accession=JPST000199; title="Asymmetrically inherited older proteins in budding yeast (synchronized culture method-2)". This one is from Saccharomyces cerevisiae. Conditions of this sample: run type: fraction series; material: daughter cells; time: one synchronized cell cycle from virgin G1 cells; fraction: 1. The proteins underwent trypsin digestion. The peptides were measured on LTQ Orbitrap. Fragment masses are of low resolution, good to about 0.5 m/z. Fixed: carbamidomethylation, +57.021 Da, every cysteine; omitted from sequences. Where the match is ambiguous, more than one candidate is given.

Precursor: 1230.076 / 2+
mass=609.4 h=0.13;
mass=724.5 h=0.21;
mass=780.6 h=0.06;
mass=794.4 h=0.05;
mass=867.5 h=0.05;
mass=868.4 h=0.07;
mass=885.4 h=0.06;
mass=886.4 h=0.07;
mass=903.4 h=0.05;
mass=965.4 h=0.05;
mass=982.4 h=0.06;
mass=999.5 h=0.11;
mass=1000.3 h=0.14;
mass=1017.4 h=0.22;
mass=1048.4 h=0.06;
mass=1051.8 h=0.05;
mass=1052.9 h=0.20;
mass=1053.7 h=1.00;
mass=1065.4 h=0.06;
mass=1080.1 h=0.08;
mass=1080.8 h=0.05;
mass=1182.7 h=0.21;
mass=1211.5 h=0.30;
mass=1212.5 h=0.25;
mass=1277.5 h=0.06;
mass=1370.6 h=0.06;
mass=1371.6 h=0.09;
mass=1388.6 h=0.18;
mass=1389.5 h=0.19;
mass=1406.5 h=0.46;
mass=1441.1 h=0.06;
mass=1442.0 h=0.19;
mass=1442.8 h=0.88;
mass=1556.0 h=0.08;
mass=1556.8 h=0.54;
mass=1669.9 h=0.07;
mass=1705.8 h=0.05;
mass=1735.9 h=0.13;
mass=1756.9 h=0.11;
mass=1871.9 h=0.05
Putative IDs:
#1 NEQTDDSINPYEPLIDWFTR(+6) (confidence 0.90)
Molecular formula: C103[13C]6H157N27O38; Theoretical neutral mass: 2458.1384 Da; Intensity explained: 65%; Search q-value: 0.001; Protein's organism: Saccharomyces cerevisiae; Measured neutral mass: 2458.137 Da; Residues whose order the peaks leave open: N1-D5, P10-Y11, P13-R20
Fragment ions: b8-H2O 885.4, b8-NH3 886.4, b8 903.4, b9-H2O 999.5, b9-NH3 1000.3, b9 1017.4, y8 1053.7, y9 1182.7, b11 1277.5, b12-H2O 1388.6, b12-NH3 1389.5, b12 1406.5, y11 1442.8, y12 1556.8, y13 1669.9, y14 1756.9, y15 1871.9